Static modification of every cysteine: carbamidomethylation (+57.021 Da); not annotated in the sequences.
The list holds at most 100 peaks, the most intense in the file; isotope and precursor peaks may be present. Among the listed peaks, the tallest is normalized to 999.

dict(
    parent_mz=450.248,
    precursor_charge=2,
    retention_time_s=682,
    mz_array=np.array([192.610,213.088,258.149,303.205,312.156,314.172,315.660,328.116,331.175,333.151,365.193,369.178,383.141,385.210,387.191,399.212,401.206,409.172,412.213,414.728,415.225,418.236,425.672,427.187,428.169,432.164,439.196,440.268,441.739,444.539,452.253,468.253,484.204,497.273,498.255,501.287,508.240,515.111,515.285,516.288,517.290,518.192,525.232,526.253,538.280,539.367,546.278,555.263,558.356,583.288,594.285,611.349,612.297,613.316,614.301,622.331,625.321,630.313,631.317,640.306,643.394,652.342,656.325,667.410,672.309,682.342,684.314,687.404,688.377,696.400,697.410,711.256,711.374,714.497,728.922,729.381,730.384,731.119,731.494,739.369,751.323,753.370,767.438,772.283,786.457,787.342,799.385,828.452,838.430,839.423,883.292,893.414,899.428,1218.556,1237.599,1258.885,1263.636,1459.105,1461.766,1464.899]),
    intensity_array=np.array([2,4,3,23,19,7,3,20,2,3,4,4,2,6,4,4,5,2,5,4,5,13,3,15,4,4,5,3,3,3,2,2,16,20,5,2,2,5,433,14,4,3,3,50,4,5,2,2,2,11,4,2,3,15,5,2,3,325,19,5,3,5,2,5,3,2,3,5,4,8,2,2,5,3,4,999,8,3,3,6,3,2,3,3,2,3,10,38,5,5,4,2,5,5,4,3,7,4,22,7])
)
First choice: AVVDPDVGK (prob. 99%)
Elemental formula: C39H66N10O14; Calculated monoisotopic mass: 898.4760 Da; Bonds covered: 6 of 8; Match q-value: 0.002; Precursor neutral mass: 898.481 Da; Order not fixed by the main ion series: V7-K9
Ion assignments: internal DP = 213.088, y5^2 = 258.149, y3 = 303.205, internal VDP = 312.156, internal VVD = 314.172, y6^2 = 315.660, internal DPD = 328.116, y7^2 = 365.193, internal PDVG = 369.178, b4 = 385.210, y4-NH3 = 401.206, y8^2 = 414.728, y4 = 418.236, internal VDPD = 427.187, precursor-NH3^2 = 441.739, y5-H2O = 497.273, y5-NH3 = 498.255, y5 = 515.285, y5 isotope = 516.288, y5 2nd isotope = 517.290, y6-H2O = 612.297, y6 = 630.313, y6 isotope = 631.317, y7-H2O = 711.374, y7 = 729.381, y7 isotope = 730.384, y8 = 828.452

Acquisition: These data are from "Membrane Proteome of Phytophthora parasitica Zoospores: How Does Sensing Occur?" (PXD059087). The sample was sourced from Phytophthora nicotianae. Conditions of this sample: material: zoospore flagella membrane fraction; time: zoospore stage; medium: V8 liquid medium, then 2% water agar for 7 days, zoospores released in water; extract: membrane-enriched (Mem-PER), SDS-PAGE gel band in-gel tryptic digest. For digestion, trypsin was used. Mass spectrometer: timsTOF Pro.